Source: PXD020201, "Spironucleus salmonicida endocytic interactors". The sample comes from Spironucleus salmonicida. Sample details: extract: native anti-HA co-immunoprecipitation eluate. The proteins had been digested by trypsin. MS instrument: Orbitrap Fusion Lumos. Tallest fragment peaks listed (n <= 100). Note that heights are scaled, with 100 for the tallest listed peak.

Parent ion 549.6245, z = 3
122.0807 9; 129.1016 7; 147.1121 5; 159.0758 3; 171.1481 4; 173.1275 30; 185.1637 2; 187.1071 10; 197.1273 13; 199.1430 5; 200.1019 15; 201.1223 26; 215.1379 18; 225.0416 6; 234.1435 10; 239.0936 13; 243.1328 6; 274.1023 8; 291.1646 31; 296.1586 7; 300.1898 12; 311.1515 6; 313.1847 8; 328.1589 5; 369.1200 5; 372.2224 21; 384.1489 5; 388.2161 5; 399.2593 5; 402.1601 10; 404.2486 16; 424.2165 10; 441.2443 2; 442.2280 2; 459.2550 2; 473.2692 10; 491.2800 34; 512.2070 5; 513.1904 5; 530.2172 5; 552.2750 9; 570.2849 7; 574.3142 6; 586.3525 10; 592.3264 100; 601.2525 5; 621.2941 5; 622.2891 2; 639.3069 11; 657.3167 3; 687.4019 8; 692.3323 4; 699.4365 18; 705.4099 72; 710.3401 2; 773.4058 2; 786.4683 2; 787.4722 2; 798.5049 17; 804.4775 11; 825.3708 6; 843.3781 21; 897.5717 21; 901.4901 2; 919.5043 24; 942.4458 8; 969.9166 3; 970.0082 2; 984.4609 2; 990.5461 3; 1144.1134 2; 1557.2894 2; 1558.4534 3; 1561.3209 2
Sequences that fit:
- ELAQQSADVLTSIGSK: 99%
Share of listed intensity explained: 63%
Species: Spironucleus salmonicida
Order not shown by the fragments: E1-L2, A3-Q4
Explained peaks:
* 129.1016 = y1-H2O
* 147.1121 = y1
* 159.0758 = int SA
* 200.1019 = int AQ
* 215.1379 = a2
* 234.1435 = y2
* 243.1328 = b2
* 274.1023 = int SAD
* 291.1646 = y3
* 296.1586 = b3-H2O
* 313.1847 = int LAQ
* 328.1589 = int AQQ
* 402.1601 = int QSAD
* 404.2486 = y4
* 424.2165 = b4-H2O
* 441.2443 = int LAQQ
* 442.2280 = b4
* 473.2692 = y5-H2O
* 491.2800 = y5
* 552.2750 = b5-H2O
* 570.2849 = b5
* 574.3142 = y6-H2O
* 592.3264 = y6
* 639.3069 = b6-H2O
* 657.3167 = b6
* 687.4019 = y7-H2O
* 705.4099 = y7
* 710.3401 = b7-H2O
* 786.4683 = y8-H2O
* 804.4775 = y8
* 825.3708 = b8-H2O
* 843.3781 = b8
* 901.4901 = y9-H2O
* 919.5043 = y9
* 942.4458 = b9
* 990.5461 = y10
Likely also present: TVVVILTPQK [z=2] - b2 201.1223, b3 300.1898, y3 372.2224, b4 399.2593, y5 586.3525, y6 699.4365, y7 798.5049, y8 897.5717